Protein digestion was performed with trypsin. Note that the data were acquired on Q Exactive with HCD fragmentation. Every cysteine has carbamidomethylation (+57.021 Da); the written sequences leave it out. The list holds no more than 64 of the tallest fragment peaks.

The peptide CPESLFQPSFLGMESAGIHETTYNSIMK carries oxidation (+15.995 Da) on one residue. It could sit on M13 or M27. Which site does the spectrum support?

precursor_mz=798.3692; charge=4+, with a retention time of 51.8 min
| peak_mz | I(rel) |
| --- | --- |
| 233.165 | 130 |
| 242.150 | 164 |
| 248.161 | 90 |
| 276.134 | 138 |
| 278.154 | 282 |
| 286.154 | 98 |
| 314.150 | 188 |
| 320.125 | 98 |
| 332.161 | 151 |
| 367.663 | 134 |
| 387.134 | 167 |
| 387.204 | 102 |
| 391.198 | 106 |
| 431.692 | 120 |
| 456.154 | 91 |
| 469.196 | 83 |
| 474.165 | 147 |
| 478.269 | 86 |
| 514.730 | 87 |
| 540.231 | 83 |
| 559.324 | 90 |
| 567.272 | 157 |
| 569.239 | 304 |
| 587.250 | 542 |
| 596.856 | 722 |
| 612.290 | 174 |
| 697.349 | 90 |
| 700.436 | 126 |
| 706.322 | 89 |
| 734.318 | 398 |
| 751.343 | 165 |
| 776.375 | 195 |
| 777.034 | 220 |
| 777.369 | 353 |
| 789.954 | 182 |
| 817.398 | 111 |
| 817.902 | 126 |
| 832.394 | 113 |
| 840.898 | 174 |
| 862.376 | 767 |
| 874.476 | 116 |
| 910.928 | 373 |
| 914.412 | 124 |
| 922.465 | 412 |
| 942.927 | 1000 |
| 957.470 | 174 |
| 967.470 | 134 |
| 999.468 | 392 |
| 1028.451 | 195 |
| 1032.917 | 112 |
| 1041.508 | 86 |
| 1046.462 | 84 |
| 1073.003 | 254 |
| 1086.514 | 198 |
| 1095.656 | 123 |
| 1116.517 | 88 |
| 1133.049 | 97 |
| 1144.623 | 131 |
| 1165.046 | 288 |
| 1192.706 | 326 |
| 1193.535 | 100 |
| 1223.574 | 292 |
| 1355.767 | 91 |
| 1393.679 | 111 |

The site is M13, that is, CPESLFQPSFLGM[+15.9949]ESAGIHETTYNSIMK. A modification at M13 accounts for y2 at 278.154, y9 at 1086.514 and y10 at 1223.574, whereas one at M27 does not.

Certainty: almost certain
Ion assignments: 242.150: internal AGI | 276.134: internal FQ | 278.154: y2 | 314.150: internal PSF-H2O | 332.161: internal PSF | 387.134: b3 | 456.154: b4-H2O | 474.165: b4 | 478.269: y4 | 569.239: b5-H2O | 587.250: b5 | 612.290: y10++ | 697.349: y12++ | 706.322: a6 | 734.318: b6 | 776.375: y14++ | 777.034: y21+++ | 777.369: y21+++ iso1 | 840.898: y15++ | 862.376: b7 | 910.928: y17-CH4SO++ | 914.412: y16++ | 942.927: y17++ | 957.470: y8 | 967.470: y18-CH4SO++ | 999.468: y18++ | 1028.451: b9-H2O | 1046.462: b9 | 1073.003: y19++ | 1086.514: y9 | 1116.517: y20++ | 1133.049: y21-CH4SO++ | 1165.046: y21++ | 1193.535: b10 | 1223.574: y10 | 1393.679: y12